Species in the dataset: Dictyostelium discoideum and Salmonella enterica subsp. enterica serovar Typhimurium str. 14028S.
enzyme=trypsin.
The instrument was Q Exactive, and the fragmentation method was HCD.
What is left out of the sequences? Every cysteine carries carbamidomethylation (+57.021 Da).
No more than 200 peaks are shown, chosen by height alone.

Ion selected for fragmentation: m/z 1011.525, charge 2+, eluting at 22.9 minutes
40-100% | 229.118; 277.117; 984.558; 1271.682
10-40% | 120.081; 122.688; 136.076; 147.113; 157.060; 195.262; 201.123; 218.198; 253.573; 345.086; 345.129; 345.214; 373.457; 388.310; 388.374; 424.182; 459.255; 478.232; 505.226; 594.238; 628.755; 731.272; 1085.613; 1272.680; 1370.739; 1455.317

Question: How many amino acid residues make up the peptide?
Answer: It contains 18 residues.

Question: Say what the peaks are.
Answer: imm. F (120.081) | y1+ (147.113) | a2+ (201.123) | b2+ (229.118) | internal FE (277.117) | y3+ (345.214) | y4+ (459.255) | b4+ (505.226) | y9+ (984.558) | y10+ (1085.613) | y12+ (1271.682) | y12+ iso1 (1272.680) | y13+ (1370.739)

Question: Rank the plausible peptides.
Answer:
- DIFEFVGETPITTLNPTK (firm, 99%)

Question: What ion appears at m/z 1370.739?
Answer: m/z 1370.739 represents y13+, namely the last 13 residues (VGETPITTLNPTK), charge 1+.